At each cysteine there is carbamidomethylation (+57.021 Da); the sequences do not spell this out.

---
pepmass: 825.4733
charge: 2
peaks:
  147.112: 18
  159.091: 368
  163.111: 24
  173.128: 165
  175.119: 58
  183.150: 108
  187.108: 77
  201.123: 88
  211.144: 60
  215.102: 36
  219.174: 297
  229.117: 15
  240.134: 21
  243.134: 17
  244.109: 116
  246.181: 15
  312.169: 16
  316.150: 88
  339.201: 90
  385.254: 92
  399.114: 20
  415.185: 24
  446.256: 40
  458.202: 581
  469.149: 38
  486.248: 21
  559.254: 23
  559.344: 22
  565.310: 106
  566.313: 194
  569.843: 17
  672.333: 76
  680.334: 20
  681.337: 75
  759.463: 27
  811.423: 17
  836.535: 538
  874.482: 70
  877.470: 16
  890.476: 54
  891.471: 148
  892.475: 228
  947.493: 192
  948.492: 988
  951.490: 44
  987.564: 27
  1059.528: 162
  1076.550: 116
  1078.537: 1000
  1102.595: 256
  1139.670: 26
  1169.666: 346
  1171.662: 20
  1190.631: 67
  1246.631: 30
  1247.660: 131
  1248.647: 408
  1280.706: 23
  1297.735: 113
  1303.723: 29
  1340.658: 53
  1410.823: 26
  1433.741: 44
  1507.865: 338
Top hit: AAPLQGM[Dioxidation]LPGLLAPLR, 0.40
Fragment annotation: y1 (175.119) | b3 (240.134) | int PLQ (339.201) | y3 (385.254) | int PLQGM[Dioxidation] (559.254) | y8 (836.535) | y11 (1169.666) | y12-NH3 (1280.706) | y12 (1297.735) | y13 (1410.823) | y14 (1507.865)

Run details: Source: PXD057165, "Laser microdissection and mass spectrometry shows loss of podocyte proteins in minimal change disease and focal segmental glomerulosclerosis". This sample is of Homo sapiens origin. FFPE kidney sections on PEN slides, deparaffinized; glomeruli laser-microdissected; proteins extracted by heating at 98°C in Tris/zwittergent, reduced with TCEP, alkylated with iodoacetamide, digested with trypsin/LysC; label-free LC-MS/MS on Q Exactive. Conditions of this sample: material: kidney glomeruli (laser-microdissected, FFPE biopsy); clinical group: primary focal segmental glomerulosclerosis. Digested with trypsin. MS used: Q Exactive.